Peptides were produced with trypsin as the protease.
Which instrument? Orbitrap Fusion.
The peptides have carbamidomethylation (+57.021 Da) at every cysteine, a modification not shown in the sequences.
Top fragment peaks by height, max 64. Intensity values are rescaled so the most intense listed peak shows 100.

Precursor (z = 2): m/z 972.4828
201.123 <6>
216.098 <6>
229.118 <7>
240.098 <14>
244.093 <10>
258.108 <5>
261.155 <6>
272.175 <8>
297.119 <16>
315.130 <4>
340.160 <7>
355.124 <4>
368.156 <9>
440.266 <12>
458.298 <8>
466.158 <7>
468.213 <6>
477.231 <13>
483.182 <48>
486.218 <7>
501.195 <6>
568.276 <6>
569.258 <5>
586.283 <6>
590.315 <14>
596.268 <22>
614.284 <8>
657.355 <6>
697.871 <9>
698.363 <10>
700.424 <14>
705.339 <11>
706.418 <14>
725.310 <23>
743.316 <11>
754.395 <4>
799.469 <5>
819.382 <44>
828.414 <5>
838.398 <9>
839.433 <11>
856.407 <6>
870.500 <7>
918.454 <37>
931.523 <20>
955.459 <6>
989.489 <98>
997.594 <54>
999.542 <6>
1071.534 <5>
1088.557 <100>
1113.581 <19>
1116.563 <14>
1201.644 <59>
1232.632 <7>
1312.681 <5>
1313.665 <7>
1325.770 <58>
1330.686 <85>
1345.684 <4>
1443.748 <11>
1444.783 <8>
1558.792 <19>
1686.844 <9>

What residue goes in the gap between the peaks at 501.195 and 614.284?
Gap of 113.089 observed, consistent with residue mass 113.084 for leucine or isoleucine (L/I).

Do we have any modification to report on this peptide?
Nope.

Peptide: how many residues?
It has 18 residues.

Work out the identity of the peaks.
y2+ 261.16, y4+ 477.23, y5+ 590.32, y6+ 705.34, y7+ 819.38, y8+ 918.45, y9+ 989.49, y10+ 1088.56, y11+ 1201.64, y12+ 1330.69, y13+ 1443.75, y14+ 1558.79, y16+ 1686.84, b2+ 258.11, b3+ 315.13, b5+ 501.20, b6+ 614.28, b7+ 743.32, b8+ 856.41, b9+ 955.46, y10-NH3+ 1071.53, y12-H2O+ 1312.68, y12-NH3+ 1313.67, b2-H2O+ 240.10, b3-H2O+ 297.12, b4-H2O+ 368.16, b5-H2O+ 483.18, b6-H2O+ 596.27, b7-H2O+ 725.31, b8-H2O+ 838.40, a6+ 586.28, a8+ 828.41, internal-DI-CO 201.12, internal-DI 229.12, internal-GAD 244.09

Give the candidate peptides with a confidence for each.
EQGADIEIVAVNDLTDNK, probability 0.99